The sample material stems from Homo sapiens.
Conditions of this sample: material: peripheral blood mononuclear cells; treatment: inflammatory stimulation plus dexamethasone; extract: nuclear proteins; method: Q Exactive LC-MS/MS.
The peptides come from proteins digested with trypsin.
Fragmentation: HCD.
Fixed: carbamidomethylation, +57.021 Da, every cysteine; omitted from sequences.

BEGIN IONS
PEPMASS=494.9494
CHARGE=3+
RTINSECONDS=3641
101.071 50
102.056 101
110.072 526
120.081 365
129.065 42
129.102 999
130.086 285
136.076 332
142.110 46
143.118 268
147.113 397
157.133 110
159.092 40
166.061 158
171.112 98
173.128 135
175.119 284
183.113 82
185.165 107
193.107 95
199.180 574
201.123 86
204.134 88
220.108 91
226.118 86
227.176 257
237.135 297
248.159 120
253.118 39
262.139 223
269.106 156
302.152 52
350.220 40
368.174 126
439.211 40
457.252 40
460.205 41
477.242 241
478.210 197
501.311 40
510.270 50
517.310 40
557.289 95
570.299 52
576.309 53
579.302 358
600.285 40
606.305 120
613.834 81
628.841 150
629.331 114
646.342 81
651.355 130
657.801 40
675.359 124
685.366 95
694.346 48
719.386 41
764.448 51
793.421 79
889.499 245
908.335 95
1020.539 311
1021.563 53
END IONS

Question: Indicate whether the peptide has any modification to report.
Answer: No modifications to list.

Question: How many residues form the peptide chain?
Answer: It contains 13 residues.

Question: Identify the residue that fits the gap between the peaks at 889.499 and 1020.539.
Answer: Gap of 131.040 observed, consistent with residue mass 131.040 for methionine (M).

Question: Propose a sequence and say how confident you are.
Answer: LLVHMGLLKSEDK
P(correct): 0.99

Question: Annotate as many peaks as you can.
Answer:
| m/z | ion |
|---|---|
| 102.056 | imm(E) |
| 110.072 | imm(H) |
| 129.102 | y1-18 |
| 130.086 | y1-17 |
| 143.118 | internal GL-28 |
| 147.113 | y1 |
| 171.112 | internal GL |
| 199.180 | a2 |
| 227.176 | b2 |
| 237.135 | internal VH |
| 262.139 | y2 |
| 269.106 | internal HM |
| 302.152 | internal MGL |
| 350.220 | internal LVH |
| 368.174 | internal VHM |
| 439.211 | internal HMGL |
| 457.252 | y12^3 |
| 460.205 | y4-18 |
| 478.210 | y4 |
| 570.299 | y10-18^2 |
| 579.302 | y10^2 |
| 606.305 | y5 |
| 628.841 | y11^2 |
| 651.355 | b6 |
| 719.386 | y6 |
| 764.448 | b7 |
| 889.499 | y8 |
| 1020.539 | y9 |